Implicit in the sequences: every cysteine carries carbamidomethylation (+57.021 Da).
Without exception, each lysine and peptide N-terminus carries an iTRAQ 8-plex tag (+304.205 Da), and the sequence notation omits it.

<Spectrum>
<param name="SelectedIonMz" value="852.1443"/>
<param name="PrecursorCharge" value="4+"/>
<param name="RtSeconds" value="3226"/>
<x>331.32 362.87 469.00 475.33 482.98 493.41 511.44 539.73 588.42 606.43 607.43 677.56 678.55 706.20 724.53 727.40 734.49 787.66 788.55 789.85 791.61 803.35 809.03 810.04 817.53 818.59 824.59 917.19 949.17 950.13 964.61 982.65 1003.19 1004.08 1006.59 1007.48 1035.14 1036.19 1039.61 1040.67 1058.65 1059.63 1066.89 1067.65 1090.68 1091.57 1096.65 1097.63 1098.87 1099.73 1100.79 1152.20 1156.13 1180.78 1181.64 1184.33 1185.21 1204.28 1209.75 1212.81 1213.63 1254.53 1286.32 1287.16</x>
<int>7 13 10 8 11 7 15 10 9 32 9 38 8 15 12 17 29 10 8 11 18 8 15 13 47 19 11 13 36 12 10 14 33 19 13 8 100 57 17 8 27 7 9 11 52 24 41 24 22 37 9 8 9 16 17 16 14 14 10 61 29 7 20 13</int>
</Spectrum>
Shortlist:
#1 STLAGTFGGLQGDNAHEM(+15.99)ENSEDTYERR	confident
Modifications: oxidation on M18; Chemical formula: C133[13C]7H217N42[15N]O54S; Matched intensity: 50%; Bonds covered: 14 of 27; Order not shown by the fragments: S1-T2, N14-D23, T24-E26
Peak identities:
- 331.32: y2
- 362.87: y5++
- 475.33: b2-H2O
- 493.41: b2
- 588.42: b3-H2O
- 606.43: b3
- 607.43: b3 13C
- 677.56: b4
- 678.55: b4 13C
- 724.53: y5
- 734.49: b5
- 809.03: y21+++
- 817.53: b6-H2O
- 818.59: b6-H2O 13C
- 949.17: y15++
- 964.61: b7-H2O
- 982.65: b7
- 1006.59: y16++
- 1035.14: y17++
- 1039.61: b8
- 1040.67: b8 13C
- 1096.65: b9
- 1097.63: b9 13C
- 1184.33: y20++
- 1209.75: b10
- 1212.81: y21++
- 1286.32: y22++

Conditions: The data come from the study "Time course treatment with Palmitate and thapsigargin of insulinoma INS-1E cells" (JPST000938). The sample material stems from Rattus rattus. Conditions of this sample: material: INS-1E insulinoma cells; strain: INS-1E. Digestion enzyme: trypsin. The measurements used LTQ Orbitrap Velos as the mass spectrometer and CID for fragmentation. Fragments were measured at unit resolution, so match them within 0.5 m/z.